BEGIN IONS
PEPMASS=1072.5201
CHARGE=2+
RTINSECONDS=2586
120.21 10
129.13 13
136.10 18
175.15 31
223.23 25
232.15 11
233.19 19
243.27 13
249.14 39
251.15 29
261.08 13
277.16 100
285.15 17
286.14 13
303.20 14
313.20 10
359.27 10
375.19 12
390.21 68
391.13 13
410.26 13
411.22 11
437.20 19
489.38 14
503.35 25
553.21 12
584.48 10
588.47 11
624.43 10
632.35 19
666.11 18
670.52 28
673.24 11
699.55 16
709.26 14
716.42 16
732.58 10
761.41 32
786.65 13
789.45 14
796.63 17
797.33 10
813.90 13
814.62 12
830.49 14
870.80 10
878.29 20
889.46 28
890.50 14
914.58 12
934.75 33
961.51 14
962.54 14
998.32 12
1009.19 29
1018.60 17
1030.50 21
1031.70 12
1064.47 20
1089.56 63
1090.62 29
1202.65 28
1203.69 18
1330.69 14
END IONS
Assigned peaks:
y2+ 303.20
y4+ 503.35
y5+ 632.35
y6+ 761.41
y7+ 889.46
y8+ 1018.60
y9+ 1089.56
y10+ 1202.65
y11+ 1330.69
y11++ 666.11
y12++ 716.42
y13++ 796.63
y15++ 934.75
b2+ 277.16
b3+ 390.21
b4+ 553.21
y1-H2O+ 129.13
y2-H2O+ 285.15
a2+ 249.14
imm Y 136.10
b3+ isotope 391.13
y7+ isotope 890.50
y9+ isotope 1090.62
y10+ isotope 1203.69
Peptide call: FELYC[Carbamidomethyl]TQIAEKEEAERK
Confidence: confident, 99%
Close rivals: none
Modified residues: carbamidomethylation on C5; Chemical formula: C93H146N24O32S; Monoisotopic mass: 2143.0256 Da; Mass error: +0.0 ppm; Matched intensity: 52%; Bonds covered: 13 of 16; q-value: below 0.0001; Source protein: Fatty acid synthase (MSMEI_4637, I7GCU8); Position in protein: 258-274; Measured neutral mass: 2143.026 Da; Stretches of unproven order: F1-E2, A14-E15, R16-K17

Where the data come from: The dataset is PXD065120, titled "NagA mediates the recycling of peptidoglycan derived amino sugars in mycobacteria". Sample source (organism): Mycolicibacterium smegmatis. Conditions of this sample: material: whole cells; medium: Middlebrook 7H9; time: mid-exponential phase (OD600 0.8); genotype: nagA deletion mutant. Enzyme used for proteolysis: trypsin. Mass spectrometer used: Orbitrap Fusion. Fragment m/z values are accurate only to about 0.5.